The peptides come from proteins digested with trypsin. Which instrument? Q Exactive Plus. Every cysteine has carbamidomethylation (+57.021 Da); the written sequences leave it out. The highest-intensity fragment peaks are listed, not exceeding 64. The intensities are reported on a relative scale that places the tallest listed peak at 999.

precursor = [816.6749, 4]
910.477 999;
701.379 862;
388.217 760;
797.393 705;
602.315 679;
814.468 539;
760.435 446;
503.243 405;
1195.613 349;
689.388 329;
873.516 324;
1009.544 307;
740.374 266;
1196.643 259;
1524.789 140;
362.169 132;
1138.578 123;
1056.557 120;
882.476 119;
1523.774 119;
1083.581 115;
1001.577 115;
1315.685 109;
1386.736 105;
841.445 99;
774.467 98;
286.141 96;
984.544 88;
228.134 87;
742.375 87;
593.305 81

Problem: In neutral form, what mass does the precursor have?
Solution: From (m/z − 1.00728) × 4 we get 3262.670 Da.

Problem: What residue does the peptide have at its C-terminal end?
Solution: Lysine (K).

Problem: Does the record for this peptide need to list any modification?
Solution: No modification to report.

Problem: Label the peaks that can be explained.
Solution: 388.22 = y4, 503.24 = y5, 602.32 = y6, 701.38 = y7, 814.47 = y8, 1056.56 = y10, 1315.69 = y13, 1386.74 = y14, 1523.77 = y15, 593.31 = b5, 740.37 = b6, 797.39 = b7, 910.48 = b8, 1009.54 = b9, 1138.58 = b10, 1195.61 = b11, 882.48 = a8, 286.14 = internal VEG, 1524.79 = y15 isotope

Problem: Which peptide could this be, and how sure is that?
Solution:
#1 VIHENFGIVEGLMTTVHASTANQLVVDGPSK (very strong, 99%)

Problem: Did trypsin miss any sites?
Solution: There are none.

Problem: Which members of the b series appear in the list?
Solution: b5, b6, b7, b8, b9, b10 and b11.

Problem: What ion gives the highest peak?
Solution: The peak at m/z 910.477 is the ion b8, which here means the first 8 residues (VIHENFGI), charge 1+.